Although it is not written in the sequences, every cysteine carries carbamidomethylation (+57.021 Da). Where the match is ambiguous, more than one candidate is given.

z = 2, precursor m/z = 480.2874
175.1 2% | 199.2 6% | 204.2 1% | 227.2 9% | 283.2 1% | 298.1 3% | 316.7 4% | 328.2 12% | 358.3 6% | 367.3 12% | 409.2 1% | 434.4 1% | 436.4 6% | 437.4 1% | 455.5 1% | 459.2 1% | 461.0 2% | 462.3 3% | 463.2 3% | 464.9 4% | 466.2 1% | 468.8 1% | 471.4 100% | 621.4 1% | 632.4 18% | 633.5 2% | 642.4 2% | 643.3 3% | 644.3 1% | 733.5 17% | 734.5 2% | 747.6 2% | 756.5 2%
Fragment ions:
199.2,a2
227.2,b2
316.7,y5++
328.2,b3
358.3,y6-H2O++
367.3,y6++
436.4,y3
437.4,y3 iso1
471.4,p-H2O++
632.4,y5
633.5,y5 iso1
733.5,y6
734.5,y6 iso1
Candidates:
- ILTPVFNR: highly likely
Mass error: +0.3 ppm | Share of listed intensity explained: 84% | Cleavages seen: 3 of 7 | Protein match: RNA-editing substrate-binding complex 6 protein domain-containing protein (Tb05.26K5.120, Q57ZX7) | Residues: 463-470 | Organism: Trypanosoma brucei | Residues whose order the peaks leave open: P4-V5, F6-R8

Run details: The origin of the sample is Trypanosoma brucei brucei TREU927. Affinity-purified small subunit assembly intermediate of the Trypanosoma brucei mitochondrial ribosome was analysed by LC-MS/MS to inventory mitoribosomal proteins and maturation factors. The inventory supported a cryo-EM structure. No comparison groups are designed. Recorded for this sample: strain: TREU927; material: affinity-purified mitoribosomal small subunit assembly intermediate. The proteins underwent trypsin digestion. MS instrument: LTQ Orbitrap Elite. The fragment scans are low resolution (about ±0.5 m/z).